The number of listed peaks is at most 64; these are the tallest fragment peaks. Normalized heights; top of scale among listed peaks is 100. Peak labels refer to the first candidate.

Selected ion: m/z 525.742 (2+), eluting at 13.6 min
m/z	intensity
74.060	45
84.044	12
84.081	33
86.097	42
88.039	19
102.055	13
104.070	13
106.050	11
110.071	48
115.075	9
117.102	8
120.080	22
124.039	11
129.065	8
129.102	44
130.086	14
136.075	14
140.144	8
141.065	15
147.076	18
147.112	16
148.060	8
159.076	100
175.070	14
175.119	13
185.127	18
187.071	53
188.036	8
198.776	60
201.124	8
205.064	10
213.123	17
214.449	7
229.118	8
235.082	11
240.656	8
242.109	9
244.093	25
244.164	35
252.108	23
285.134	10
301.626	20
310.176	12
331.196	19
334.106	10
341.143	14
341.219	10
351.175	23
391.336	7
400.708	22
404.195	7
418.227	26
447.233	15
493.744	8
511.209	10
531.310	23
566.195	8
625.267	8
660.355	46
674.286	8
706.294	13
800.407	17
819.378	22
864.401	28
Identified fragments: 147.112 (y1); 244.164 (y2); 331.196 (y3); 418.227 (y4); 531.310 (y5); 660.355 (y6); 404.195 (y7++); 864.401 (y8); 187.071 (b2); 244.093 (b3); 129.102 (y1-H2O); 130.086 (y1-NH3); 800.407 (y8-CH4SO); 88.039 (a1); 159.076 (a2); 493.744 (precursor-CH4SO++); 334.106 (int. GM(ox)E); 84.044 (immonium E-H2O); 84.081 (immonium K-NH3); 86.097 (immonium L/I); 102.055 (immonium E)
Best candidate: DAGM(ox)ELSSPK (prob. 99%)
Mods: oxidation on M4
Molecular formula: C42H71N11O18S
Theoretical neutral mass: 1049.4699 Da
Bond coverage: 8 of 9
Taxon: Mus musculus
Observed mass: 1049.469 Da
Specificity: one end was not made by the enzyme

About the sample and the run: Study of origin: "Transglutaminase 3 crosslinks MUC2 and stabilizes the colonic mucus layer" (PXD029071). Species: Mus musculus. The study asks whether transglutaminase 3 (TGM3) cross-links the MUC2 mucin and stabilizes the colonic mucus layer. Colonic mucus from wild-type and Tgm3 knockout mice was separated by composite agarose-PAGE, and MUC2 bands were excised and analysed by LC-MS/MS to characterise the mucin. Sample details: strain: C57BL/6N; material: colonic mucus, MUC2 gel band; genotype: wild type. The digestion used trypsin. The instrument in this experiment was Q Exactive HF; ions were fragmented by HCD.